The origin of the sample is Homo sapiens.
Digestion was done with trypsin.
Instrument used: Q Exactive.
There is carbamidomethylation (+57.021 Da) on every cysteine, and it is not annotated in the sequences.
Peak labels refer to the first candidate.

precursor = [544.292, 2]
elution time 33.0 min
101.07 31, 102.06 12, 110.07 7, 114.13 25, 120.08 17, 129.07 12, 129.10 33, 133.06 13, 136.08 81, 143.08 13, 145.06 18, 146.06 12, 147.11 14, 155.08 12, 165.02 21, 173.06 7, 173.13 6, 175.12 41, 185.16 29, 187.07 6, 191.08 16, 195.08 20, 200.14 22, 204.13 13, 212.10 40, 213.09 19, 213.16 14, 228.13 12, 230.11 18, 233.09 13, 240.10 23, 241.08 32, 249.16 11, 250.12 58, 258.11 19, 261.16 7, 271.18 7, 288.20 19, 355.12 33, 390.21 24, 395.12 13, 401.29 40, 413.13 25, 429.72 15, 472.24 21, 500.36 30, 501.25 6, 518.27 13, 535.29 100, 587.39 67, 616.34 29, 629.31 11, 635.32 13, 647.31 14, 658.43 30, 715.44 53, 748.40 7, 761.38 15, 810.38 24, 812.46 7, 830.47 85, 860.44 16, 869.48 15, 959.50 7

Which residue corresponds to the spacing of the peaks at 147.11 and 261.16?
Gap 114.05: asparagine (N), residue mass 114.04.

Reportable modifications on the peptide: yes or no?
Modifications to report: none.

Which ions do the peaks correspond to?
147.11: y(1)
261.16: y(2)
616.34: y(5)
830.47: y(7)
258.11: b(2)
472.24: b(4)
129.10: y(1)-H2O
812.46: y(7)-H2O
240.10: b(2)-H2O
241.08: b(2)-NH3
101.07: a(1)
230.11: a(2)
535.29: prec-H2O++
102.06: imm E

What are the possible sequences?
QETLNQINK [good]

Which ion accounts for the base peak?
m/z 535.29 is due to prec-H2O++, that is, the whole peptide after loss of water.

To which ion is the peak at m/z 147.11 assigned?
Ion: y(1). m/z: 147.11. Corresponds to the last residue (K), charge 1+.

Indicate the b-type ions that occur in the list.
b2 and b4.

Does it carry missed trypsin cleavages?
No.